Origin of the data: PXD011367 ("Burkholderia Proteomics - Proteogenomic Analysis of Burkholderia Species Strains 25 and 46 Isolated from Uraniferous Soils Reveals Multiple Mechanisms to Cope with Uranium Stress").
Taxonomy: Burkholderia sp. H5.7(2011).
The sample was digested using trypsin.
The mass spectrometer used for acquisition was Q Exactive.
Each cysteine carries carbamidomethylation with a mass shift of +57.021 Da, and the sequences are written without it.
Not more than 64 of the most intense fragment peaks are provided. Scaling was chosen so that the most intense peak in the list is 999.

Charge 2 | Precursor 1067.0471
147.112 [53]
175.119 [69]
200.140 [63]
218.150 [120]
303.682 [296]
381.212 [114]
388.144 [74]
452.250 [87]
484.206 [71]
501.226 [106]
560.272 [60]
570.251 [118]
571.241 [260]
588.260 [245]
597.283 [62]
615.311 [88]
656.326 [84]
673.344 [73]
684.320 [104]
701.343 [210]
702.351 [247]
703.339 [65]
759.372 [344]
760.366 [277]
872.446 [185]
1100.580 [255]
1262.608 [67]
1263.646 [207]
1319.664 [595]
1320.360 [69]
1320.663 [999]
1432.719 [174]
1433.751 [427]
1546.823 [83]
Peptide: ISSGENLIGYNIIGSYAYAK [0.99]
PTMs: none | Molecular formula: C97H149N23O31 | Monoisotopic mass: 2132.0790 Da | Matched intensity: 46%
Peaks accounted for: 147.112 y1 | 200.140 y2-H2O | 218.150 y2 | 381.212 y3 | 388.144 internal SGEN | 452.250 y4 | 570.251 b6-H2O | 571.241 b6-NH3 | 588.260 b6 | 615.311 y5 | 684.320 b7-NH3 | 701.343 b7 | 702.351 y6 | 759.372 y7 | 872.446 y8 | 1319.664 y12